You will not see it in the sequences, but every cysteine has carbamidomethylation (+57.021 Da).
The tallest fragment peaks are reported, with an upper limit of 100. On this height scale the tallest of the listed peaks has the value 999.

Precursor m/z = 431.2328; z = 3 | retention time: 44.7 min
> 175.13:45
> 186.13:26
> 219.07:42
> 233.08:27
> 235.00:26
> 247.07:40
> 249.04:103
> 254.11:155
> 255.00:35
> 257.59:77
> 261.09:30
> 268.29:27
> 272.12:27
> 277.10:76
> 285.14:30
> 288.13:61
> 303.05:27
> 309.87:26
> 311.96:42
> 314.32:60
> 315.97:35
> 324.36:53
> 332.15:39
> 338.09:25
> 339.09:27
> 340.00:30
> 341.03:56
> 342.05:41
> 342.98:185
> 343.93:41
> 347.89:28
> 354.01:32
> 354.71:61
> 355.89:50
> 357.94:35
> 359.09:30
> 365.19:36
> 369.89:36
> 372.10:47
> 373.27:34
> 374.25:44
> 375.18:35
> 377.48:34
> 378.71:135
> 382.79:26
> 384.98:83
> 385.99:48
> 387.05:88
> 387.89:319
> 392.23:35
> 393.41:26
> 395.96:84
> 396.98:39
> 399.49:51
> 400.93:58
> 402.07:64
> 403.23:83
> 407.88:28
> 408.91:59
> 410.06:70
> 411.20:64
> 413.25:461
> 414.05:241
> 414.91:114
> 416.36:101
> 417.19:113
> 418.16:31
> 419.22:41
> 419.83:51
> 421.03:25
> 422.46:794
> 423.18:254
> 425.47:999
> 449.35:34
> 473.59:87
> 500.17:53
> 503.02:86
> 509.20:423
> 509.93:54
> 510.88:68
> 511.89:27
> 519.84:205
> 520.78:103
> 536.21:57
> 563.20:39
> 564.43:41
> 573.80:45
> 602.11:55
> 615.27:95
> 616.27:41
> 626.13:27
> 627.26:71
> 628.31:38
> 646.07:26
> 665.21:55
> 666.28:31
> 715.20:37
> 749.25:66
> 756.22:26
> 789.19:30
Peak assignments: 175.13 y1 | 288.13 y2 | 536.21 y4 | 519.84 y8++ | 254.11 b2 | 417.19 b3 | 627.26 b5 | 378.71 b6++ | 503.02 b8++ | 425.47 p-H2O+++ | 628.31 b5 M+1
Candidate: RPYPLETM[Oxidation]LR, probability 0.95
Chemical formula: C57H94N16O16S
Error: +0.9 ppm
Backbone bonds with an ion: 6 of 9
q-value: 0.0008
Residues whose order the peaks leave open: R1-P2, P4-L5, T7-M8

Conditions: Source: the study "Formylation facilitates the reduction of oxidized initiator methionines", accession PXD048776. The specimen is from Escherichia coli. The sample: method: C18 nanoLC, Orbitrap Fusion Lumos, positive mode, DDA CID. Proteolysis was carried out with trypsin. Precursor fragmentation: CID. Expect fragment mass errors of up to 0.5 m/z.